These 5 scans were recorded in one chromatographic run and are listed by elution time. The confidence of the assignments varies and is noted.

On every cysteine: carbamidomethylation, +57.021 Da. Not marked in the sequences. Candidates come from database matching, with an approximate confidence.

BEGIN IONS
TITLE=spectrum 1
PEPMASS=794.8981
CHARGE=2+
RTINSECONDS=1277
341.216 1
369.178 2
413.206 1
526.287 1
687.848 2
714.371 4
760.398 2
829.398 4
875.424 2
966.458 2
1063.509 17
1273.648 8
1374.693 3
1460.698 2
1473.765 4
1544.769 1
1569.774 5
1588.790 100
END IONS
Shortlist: no reliable match

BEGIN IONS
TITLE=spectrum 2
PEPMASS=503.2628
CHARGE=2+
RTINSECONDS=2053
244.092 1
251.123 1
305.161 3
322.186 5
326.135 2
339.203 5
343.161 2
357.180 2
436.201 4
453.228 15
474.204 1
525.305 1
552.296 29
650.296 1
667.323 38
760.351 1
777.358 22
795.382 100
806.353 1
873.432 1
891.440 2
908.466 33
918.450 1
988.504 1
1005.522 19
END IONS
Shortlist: no peptide assigned

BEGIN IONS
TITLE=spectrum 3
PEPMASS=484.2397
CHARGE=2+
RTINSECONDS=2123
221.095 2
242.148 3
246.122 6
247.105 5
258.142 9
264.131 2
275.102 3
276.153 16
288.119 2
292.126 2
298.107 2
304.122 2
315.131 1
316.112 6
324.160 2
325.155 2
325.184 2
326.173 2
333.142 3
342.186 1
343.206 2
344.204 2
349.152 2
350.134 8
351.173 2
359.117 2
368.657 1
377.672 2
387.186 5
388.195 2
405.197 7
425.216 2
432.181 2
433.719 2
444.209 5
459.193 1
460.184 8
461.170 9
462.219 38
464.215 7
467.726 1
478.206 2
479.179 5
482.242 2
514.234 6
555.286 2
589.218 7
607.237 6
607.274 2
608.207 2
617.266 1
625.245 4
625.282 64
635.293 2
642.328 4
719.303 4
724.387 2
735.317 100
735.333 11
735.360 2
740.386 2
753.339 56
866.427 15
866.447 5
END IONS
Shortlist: none found

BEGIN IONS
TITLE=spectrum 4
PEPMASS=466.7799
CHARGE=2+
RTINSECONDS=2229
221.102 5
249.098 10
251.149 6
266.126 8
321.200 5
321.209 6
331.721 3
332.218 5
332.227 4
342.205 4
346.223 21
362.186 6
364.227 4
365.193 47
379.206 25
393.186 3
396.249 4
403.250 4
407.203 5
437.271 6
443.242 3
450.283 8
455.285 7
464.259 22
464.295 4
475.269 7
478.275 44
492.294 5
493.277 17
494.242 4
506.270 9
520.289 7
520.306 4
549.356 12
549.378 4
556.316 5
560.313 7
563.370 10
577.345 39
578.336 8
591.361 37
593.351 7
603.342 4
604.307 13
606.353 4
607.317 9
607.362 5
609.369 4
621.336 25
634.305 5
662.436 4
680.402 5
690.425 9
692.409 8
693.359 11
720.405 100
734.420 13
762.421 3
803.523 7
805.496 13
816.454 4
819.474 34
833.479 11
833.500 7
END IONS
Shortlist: unassigned

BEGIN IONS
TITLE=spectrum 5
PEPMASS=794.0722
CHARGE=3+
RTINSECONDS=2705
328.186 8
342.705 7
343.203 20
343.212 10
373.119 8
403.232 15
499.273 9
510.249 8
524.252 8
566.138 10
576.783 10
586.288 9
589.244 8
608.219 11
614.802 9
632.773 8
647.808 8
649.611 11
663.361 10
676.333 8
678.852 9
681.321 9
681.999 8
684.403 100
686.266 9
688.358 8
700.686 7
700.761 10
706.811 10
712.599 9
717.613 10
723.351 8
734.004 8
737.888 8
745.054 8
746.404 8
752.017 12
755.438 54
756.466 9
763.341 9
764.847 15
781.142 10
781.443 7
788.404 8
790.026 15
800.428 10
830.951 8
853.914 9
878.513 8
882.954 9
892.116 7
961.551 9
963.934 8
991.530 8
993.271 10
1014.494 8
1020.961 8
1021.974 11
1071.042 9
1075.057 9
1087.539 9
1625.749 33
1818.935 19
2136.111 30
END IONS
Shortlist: no peptide assigned

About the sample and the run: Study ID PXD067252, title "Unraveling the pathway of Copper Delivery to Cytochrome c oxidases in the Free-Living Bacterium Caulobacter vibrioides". The sample was taken from Caulobacter vibrioides NA1000. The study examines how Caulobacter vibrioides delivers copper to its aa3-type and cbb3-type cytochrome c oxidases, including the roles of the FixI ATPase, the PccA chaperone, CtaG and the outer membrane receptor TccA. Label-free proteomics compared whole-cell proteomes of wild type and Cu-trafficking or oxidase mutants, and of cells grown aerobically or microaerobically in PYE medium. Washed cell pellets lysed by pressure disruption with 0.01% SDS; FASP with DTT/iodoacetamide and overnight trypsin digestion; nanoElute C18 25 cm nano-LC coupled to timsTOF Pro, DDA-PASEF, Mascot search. Sample conditions: strain: NA1000; material: whole cells. Digestion enzyme: trypsin. The instrument was timsTOF Pro.